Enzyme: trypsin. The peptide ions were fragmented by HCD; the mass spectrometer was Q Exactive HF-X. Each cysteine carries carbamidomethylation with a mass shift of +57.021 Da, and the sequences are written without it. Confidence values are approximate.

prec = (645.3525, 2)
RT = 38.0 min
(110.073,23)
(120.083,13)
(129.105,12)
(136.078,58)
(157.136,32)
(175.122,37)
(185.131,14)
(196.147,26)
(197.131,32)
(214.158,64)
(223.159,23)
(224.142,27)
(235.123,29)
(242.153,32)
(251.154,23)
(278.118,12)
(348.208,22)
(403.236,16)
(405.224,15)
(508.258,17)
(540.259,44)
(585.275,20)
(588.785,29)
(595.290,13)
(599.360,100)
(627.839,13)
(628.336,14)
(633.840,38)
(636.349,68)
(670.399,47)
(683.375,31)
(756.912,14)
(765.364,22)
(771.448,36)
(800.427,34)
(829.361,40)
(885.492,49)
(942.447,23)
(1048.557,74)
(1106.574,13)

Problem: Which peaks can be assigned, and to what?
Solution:
175.122: y_1
403.236: y_3
599.360: y_5
670.399: y_6
771.448: y_7
885.492: y_8
1048.557: y_9
242.153: b_2
224.142: b_2-18
214.158: a_2
636.349: precursor-18^2+
197.131: int PV
278.118: int YN
136.078: imm. Y

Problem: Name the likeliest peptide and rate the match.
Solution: QLYNTAPVVER
How sure: almost certain, 99%
Close rivals: -